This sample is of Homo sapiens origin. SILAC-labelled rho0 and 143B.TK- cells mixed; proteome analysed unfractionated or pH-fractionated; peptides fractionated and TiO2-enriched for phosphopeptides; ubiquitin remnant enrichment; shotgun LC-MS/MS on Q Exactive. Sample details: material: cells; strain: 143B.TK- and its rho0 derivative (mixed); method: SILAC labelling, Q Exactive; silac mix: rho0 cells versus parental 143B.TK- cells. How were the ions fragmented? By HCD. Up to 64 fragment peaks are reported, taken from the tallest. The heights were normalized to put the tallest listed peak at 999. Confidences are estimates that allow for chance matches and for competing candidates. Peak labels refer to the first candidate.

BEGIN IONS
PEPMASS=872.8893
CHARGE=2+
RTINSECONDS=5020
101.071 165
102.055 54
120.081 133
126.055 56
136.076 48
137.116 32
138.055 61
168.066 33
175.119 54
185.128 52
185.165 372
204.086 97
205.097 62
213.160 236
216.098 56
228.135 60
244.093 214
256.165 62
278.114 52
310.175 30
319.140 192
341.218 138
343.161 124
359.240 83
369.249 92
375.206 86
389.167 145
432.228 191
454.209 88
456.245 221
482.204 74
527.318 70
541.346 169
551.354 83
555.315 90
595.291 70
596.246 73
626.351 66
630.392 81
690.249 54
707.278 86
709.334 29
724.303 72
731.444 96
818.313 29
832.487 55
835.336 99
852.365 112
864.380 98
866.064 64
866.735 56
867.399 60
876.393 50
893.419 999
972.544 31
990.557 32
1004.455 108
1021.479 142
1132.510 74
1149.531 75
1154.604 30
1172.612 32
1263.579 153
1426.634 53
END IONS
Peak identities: 375.206 -> y3 +PMK; 432.228 -> y4 +G; 595.291 -> y5 +Y; 709.334 -> y6 +N; 893.419 -> y8 +PS; 1021.479 -> y9 +Q; 1149.531 -> y10 +Q; 1263.579 -> y11 +N; 1426.634 -> y12 +Y; 205.097 -> b2 +FG; 319.140 -> b3 +N; 482.204 -> b4 +Y; 596.246 -> b5 +N; 724.303 -> b6 +Q; 852.365 -> b7 +Q; 876.393 -> y8-NH3; 1004.455 -> y9-NH3; 1132.510 -> y10-NH3; 707.278 -> b6-NH3; 835.336 -> b7-NH3; 454.209 -> a4; 864.380 -> p-NH3^2; 278.114 -> int NY; 101.071 -> Q immonium; 120.081 -> F immonium; 136.076 -> Y immonium
ID: FGNYNQQPSNYGPMK 99%
Modified residues: none
Precursor mass error: -2.0 ppm
Share of listed intensity explained: 50%
From protein: Heterogeneous nuclear ribonucleoproteins A2/B1 (HNRNPA2B1, P22626)
Species: Homo sapiens